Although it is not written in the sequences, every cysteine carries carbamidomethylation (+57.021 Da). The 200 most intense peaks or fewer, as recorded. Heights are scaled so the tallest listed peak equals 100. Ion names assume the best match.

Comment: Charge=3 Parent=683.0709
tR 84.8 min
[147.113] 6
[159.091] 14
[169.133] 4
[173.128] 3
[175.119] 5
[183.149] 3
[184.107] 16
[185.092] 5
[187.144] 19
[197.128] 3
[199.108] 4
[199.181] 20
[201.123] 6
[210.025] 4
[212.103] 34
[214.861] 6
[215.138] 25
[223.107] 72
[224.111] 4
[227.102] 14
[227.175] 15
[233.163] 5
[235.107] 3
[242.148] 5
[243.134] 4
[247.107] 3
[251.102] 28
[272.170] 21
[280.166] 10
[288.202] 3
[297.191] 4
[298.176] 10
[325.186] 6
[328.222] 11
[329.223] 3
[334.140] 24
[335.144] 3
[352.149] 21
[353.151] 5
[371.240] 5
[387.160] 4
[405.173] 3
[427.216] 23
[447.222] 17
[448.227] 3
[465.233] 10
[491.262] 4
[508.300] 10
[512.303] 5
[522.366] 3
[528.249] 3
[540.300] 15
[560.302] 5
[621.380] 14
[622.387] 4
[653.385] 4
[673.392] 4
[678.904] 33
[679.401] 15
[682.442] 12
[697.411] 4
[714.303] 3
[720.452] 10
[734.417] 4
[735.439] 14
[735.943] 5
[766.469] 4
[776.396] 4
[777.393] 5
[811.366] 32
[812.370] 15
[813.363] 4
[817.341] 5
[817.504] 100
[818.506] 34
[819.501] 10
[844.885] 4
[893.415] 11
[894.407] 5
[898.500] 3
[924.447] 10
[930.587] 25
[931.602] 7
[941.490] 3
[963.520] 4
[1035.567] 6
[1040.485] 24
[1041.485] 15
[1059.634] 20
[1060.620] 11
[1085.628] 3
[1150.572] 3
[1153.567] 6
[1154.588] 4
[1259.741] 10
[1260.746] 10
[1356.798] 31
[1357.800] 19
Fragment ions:
internal PV-CO 169.133
internal SL-CO 173.128
y1 175.119
internal PS 185.092
internal TL-CO 187.144
internal PV 197.128
internal LI-CO 199.181
internal SL 201.123
internal TL 215.138
a2 223.107
a2 isotope 224.111
internal LI 227.175
internal LE 243.134
b2 251.102
y2 272.170
internal LPS-H2O 280.166
internal LPS 298.176
internal TLI 328.222
internal TLI isotope 329.223
b3-H2O 334.140
b3-H2O isotope 335.144
b3 352.149
b3 isotope 353.151
y3 371.240
internal PSLE 427.216
b4-H2O 447.222
b4-H2O isotope 448.227
b4 465.233
y4 508.300
internal PSLEL 540.300
b5-H2O 560.302
y5 621.380
y5 isotope 622.387
b6-H2O 673.392
y12 2+ 678.904
y12 2+ isotope 679.401
y6 720.452
y13 2+ 735.439
y13 2+ isotope 735.943
y7 817.504
y7 isotope 818.506
y8 930.587
y9 1059.634
y11 1259.741
y11 isotope 1260.746
y12 1356.798
y12 isotope 1357.800
Peptide call: SYTLILPSLELPVLHVPR 99%
Mods: none; Formula: C97H159N23O25; Calculated mass: 2046.1877 Da; Precursor error: +1.5 ppm; Protein match: Apolipoprotein B-100 (APOB, P04114); Residues: 3294-3311; Neutral mass: 2046.191 Da; Peptide ends: one end was not made by the enzyme

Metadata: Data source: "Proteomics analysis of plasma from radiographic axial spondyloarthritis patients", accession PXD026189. Organism: Homo sapiens. Experimental condition: material: depleted plasma; treatment: adalimumab; clinical group: axial spondyloarthritis, responder. Protease: trypsin. MS instrument: Q Exactive HF.